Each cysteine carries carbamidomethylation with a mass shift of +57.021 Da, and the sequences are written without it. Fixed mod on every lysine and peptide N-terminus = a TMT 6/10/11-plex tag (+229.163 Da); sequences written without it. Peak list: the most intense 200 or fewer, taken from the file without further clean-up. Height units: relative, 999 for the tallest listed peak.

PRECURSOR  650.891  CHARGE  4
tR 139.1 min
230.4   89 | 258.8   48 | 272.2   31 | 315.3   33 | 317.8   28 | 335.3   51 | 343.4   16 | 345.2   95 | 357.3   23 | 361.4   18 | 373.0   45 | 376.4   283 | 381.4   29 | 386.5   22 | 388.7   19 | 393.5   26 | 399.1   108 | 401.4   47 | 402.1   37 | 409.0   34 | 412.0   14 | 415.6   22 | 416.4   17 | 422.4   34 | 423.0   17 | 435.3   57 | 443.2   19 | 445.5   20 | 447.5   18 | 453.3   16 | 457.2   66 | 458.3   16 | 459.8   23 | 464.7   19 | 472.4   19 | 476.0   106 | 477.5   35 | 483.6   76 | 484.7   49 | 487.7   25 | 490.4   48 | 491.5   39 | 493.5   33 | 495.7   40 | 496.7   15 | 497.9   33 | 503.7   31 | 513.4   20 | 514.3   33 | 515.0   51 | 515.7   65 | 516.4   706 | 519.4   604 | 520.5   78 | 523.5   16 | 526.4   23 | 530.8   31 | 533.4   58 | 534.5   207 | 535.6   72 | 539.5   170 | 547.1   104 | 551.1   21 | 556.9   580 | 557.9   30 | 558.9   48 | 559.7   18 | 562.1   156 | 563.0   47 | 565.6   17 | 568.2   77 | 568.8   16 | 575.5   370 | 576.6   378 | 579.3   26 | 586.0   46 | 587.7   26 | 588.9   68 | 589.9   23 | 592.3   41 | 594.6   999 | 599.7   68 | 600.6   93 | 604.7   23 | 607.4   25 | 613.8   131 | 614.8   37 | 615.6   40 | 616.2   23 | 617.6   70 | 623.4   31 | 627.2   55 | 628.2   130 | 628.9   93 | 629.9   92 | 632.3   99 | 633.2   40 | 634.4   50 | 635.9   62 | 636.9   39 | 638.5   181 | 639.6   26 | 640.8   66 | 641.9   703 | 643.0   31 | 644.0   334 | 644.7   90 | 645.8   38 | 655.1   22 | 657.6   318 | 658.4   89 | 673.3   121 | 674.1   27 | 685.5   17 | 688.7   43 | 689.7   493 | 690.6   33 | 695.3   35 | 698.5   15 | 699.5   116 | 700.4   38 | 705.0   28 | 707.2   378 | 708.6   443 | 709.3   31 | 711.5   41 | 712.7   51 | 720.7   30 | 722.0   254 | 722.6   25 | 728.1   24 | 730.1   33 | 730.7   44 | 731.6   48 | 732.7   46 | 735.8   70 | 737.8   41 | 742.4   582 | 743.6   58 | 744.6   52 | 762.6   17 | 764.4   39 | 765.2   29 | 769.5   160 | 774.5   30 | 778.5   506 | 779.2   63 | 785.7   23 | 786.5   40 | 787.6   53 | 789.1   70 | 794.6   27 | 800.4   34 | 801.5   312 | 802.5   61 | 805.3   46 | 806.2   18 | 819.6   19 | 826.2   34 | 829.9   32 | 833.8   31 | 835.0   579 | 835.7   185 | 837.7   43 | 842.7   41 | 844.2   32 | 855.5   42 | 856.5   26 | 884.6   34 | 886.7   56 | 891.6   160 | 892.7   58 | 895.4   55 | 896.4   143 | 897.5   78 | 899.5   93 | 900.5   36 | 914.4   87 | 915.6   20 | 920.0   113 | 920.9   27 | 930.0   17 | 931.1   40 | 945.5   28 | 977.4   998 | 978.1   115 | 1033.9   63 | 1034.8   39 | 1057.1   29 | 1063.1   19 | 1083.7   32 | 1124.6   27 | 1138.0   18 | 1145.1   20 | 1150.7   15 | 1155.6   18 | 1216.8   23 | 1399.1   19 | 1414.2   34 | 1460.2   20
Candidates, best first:
1) NIVLDDGKEILLGDLGTK (prob. 99%)
Calculated mass: 2599.5405 Da
Explained intensity: 23%
Bonds covered: 11 of 17
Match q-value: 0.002
Protein match: Cofilin 1 (CFL1, A0A671TTS1)
Taxon: Sparus aurata
Observed mass: 2599.535 Da
Ions assigned: 376.4 -> y(1), 457.2 -> b(2), 458.3 -> b(2) M+1, 534.5 -> y(3), 535.6 -> y(3) M+1, 539.5 -> b(3)-NH3, 644.7 -> y(10)++ or y(14)+++, 657.6 -> b(8)++, 722.0 -> b(9)++, 769.5 -> b(10)-H2O++, 778.5 -> b(10)++, 835.0 -> b(11)++, 891.6 -> b(12)++, 899.5 -> b(6), 900.5 -> b(6) M+1, 914.4 -> y(7)-H2O, 920.0 -> b(13)++, 977.4 -> b(14)++

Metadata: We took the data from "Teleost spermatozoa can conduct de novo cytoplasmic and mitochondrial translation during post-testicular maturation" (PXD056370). The sample material stems from Sparus aurata. Protease for the digest: trypsin. The method of fragmentation was CID. Fragment masses are of low resolution, good to about 0.5 m/z.